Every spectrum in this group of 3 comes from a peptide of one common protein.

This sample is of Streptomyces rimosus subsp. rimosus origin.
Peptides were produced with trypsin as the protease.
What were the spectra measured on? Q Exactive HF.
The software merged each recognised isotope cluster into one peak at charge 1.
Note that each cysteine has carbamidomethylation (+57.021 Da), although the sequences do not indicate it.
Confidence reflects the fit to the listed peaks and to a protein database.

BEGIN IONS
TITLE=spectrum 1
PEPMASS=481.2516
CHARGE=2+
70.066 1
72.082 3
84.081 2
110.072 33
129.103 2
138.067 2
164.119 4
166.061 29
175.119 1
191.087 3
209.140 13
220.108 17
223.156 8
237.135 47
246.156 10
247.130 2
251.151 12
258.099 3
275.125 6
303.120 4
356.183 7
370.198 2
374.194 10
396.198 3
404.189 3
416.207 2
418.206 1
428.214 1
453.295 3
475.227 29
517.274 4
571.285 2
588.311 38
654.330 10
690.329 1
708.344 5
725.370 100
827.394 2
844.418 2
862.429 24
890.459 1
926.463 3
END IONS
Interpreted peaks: 72.082: immonium V; 110.072: immonium H; 209.140: a_2; 223.156: internal HL-CO; 237.135: b_2; 246.156: y_2; 247.130: internal HH-CO; 251.151: internal HL; 275.125: internal HH; 356.183: b_3-H2O; 374.194: b_3; 418.206: y_4; 428.214: b_8-NH3++; 475.227: y_5; 571.285: y_6-NH3; 588.311: y_6; 708.344: y_7-NH3; 725.370: y_7; 844.418: y_8-H2O; 862.429: y_8
ID: VHHLGGDRA (very strong)

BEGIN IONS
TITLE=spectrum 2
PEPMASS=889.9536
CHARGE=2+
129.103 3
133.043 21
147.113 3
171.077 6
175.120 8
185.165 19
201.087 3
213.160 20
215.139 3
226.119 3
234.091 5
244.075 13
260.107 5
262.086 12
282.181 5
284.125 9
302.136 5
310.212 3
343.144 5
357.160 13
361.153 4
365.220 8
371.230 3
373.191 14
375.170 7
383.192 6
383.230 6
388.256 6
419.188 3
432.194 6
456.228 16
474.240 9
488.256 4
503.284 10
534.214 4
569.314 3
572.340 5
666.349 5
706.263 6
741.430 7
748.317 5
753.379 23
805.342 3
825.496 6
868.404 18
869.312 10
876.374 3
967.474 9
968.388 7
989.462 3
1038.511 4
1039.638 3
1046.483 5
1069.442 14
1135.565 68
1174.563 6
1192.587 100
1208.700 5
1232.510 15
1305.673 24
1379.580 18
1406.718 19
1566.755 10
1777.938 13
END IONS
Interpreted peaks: 129.103: y_1-H2O; 133.043: immonium C(cam); 147.113: y_1; 185.165: a_2; 213.160: b_2; 215.139: internal TL; 226.119: internal GPA; 234.091: internal CT-CO; 244.075: internal CT-H2O; 260.107: internal VC; 262.086: internal CT; 284.125: internal VDS-H2O; 302.136: internal VDS; 343.144: internal VCT-H2O; 357.160: internal CTL-H2O; 361.153: internal VCT; 371.230: y_3-NH3; 373.191: b_3; 375.170: internal CTL; 383.192: internal PAVD; 388.256: y_3; 432.194: internal CTLG; 456.228: b_4-H2O; 474.240: b_4; 503.284: y_4; 569.314: b_5-H2O; 666.349: y_5; 753.379: y_6; 868.404: y_7; 967.474: y_8; 1038.511: y_9; 1135.565: y_10; 1192.587: y_11; 1305.673: y_12; 1406.718: y_13; 1566.755: y_14
ID: IVCTLGPAVDSYDQLK (very strong)

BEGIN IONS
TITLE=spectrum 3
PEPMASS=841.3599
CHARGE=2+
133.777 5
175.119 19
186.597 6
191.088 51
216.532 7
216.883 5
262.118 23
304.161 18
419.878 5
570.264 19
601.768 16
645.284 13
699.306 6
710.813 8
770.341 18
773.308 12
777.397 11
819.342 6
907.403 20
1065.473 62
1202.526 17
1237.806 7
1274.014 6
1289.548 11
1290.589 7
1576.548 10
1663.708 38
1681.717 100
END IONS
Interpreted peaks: 175.119: y_1; 262.118: b_2; 304.161: y_2; 570.264: y_4; 601.768: y_10++; 645.284: y_11++; 699.306: y_5; 770.341: y_6; 907.403: y_7; 1065.473: y_9; 1202.526: y_10; 1681.717: precursor
ID: FNMSHGTHAEHEER (very strong)

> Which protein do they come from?
Pyruvate kinase (pyk1, A0ABY3YYB1).

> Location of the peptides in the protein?
IVCTLGPAVDSYDQLK (6-21), FNMSHGTHAEHEER (33-46), VHHLGGDRA (467-475).

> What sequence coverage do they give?
Residue count: 39 covered of 475 total (8%).